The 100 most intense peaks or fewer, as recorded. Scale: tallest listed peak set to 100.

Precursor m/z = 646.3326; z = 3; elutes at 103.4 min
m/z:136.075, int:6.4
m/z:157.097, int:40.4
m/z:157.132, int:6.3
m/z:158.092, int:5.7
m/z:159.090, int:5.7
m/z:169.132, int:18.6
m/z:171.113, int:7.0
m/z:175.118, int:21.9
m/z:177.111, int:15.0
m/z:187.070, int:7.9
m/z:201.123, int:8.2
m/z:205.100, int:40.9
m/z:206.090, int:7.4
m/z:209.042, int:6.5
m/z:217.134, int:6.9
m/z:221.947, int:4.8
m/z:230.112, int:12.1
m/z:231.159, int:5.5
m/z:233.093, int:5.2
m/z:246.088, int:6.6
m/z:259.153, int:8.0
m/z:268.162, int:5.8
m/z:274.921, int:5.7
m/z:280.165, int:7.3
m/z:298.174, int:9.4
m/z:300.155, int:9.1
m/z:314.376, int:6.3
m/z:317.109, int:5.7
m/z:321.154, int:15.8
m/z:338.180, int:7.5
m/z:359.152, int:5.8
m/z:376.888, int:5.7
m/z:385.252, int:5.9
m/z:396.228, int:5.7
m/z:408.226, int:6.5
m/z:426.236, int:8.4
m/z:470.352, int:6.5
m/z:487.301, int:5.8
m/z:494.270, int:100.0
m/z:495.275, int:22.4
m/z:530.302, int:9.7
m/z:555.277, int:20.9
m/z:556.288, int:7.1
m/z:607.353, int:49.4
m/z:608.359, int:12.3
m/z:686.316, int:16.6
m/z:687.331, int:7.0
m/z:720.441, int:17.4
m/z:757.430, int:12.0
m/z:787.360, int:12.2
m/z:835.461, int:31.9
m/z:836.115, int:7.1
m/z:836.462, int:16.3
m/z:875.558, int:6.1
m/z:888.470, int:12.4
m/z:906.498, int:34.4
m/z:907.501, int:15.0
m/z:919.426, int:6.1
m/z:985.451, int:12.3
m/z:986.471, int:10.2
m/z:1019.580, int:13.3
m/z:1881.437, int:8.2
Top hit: TMPVTQEMLADILGVYR
Chance of being right: 0.99
Modified residues: none | Precursor mass error: -2.0 ppm | Source protein: Putative Transcriptional regulator, Crp/Fnr family (NITMOv2_3277, A0A0K2GFD1) | Protein's organism: Nitrospira moscoviensis | Order not shown by the fragments: T1-M2, P3-E7, G14-V15
Explained peaks: [(136.075, "imm(Y)"), (157.097, "int GV"), (158.092, "y1-NH3"), (171.113, "int LG"), (175.118, "y1"), (187.070, "int AD"), (201.123, "int VT"), (205.100, "a2"), (230.112, "int TQ"), (233.093, "b2"), (280.165, "int PVT-H2O"), (298.174, "int PVT"), (300.155, "int LAD"), (321.154, "y2-NH3"), (338.180, "y2"), (359.152, "int TQE"), (494.270, "y4"), (495.275, "y4 isotope"), (555.277, "int PVTQE"), (607.353, "y5"), (608.359, "y5 isotope"), (686.316, "int PVTQEM"), (720.441, "y6"), (787.360, "b7"), (835.461, "y7"), (836.462, "y7 isotope"), (906.498, "y8"), (907.501, "y8 isotope"), (1019.580, "y9")]

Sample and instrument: Material from Nitrospira moscoviensis was analysed. Recorded for this sample: run type: fraction series; strain: M-1; genome: NZ_CP011801.1; material: cells; medium: NOB mineral salts medium with nitrite; setting: membrane bioreactor, steady state; extract: soluble protein fraction, high pH reversed-phase fractionated; fraction: high pH fraction 7. Digestion of the proteins employed trypsin. Instrument = Q Exactive.